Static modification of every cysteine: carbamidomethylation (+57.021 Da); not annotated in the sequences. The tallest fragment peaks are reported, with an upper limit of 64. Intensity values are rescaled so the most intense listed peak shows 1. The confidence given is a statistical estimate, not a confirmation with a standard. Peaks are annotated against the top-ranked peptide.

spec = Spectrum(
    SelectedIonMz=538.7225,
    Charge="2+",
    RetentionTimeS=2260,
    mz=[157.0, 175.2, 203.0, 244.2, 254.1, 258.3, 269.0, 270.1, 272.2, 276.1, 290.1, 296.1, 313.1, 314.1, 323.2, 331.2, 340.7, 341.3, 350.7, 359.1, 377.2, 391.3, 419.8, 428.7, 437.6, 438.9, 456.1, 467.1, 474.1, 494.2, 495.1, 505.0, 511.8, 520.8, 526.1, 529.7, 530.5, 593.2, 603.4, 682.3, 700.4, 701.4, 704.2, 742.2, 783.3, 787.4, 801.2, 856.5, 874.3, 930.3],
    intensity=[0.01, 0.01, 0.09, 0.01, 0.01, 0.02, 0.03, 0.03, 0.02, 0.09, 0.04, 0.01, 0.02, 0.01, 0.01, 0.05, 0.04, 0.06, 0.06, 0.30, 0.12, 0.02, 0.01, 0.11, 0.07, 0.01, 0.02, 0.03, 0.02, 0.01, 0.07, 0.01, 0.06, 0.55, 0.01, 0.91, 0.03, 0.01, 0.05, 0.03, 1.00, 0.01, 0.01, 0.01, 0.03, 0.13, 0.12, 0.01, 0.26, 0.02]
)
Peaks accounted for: [(203.0, "b2"), (258.3, "y2-H2O"), (272.2, "b3-H2O"), (276.1, "y2"), (290.1, "b3"), (350.7, "y6^2+"), (359.1, "b4-H2O"), (377.2, "b4"), (391.3, "y3"), (428.7, "y8-H2O^2+"), (437.6, "y8^2+"), (495.1, "y9^2+"), (529.7, "p-H2O^2+"), (603.4, "y5"), (682.3, "y6-H2O"), (700.4, "y6"), (701.4, "y6 isotope"), (783.3, "b8-H2O"), (787.4, "y7"), (801.2, "b8"), (874.3, "y8")]
ID: SDSSPPDDEK (prob. 99%)
Modified residues: none
Calculated mass: 1075.4306 Da
Mass error: -0.1 ppm
Bond coverage: 7 of 9
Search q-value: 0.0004
Neutral mass: 1075.430 Da
Stretches of unproven order: P6-D7, E9-K10

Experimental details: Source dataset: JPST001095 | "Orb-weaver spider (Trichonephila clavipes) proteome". Organism of origin: Trichonephila clavipes. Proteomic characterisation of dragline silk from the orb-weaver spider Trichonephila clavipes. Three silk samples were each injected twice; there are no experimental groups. The sample: material: dragline silk. Cleavage enzyme: trypsin. The peptides were measured on LTQ Orbitrap. MS2 resolution: low (0.5 m/z tolerance).